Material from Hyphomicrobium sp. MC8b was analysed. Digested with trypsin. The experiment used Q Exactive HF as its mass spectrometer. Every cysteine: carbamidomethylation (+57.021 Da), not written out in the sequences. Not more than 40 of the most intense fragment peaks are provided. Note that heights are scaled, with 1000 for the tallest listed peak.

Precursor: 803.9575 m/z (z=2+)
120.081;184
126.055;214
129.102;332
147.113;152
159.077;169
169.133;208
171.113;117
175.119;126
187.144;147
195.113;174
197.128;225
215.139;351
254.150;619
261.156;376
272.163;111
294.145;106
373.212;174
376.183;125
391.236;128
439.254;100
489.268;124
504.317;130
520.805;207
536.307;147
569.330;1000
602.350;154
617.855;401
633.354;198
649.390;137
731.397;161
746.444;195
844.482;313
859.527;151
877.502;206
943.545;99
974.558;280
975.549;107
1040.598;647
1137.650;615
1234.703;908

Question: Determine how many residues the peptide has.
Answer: Its length is 16 residues.

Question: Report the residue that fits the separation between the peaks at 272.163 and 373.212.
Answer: Here the gap is 101.049, a match for threonine (T) with its residue mass of 101.048.

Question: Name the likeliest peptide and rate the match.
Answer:
1) GTLTPPPLLEVIDGGK, firm

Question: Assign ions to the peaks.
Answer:
y1: 147.113
y3: 261.156
y4: 376.183
y5: 489.268
y9: 943.545
y10: 1040.598
y10^2: 520.805
y11: 1137.650
y11^2: 569.330
y12: 1234.703
y12^2: 617.855
b2: 159.077
b3: 272.163
b4: 373.212
y1-18: 129.102
b3-18: 254.150
TL-28 internal: 187.144
PP internal: 195.113
TL-18 internal: 197.128
TL internal: 215.139
PPLLEV internal: 649.390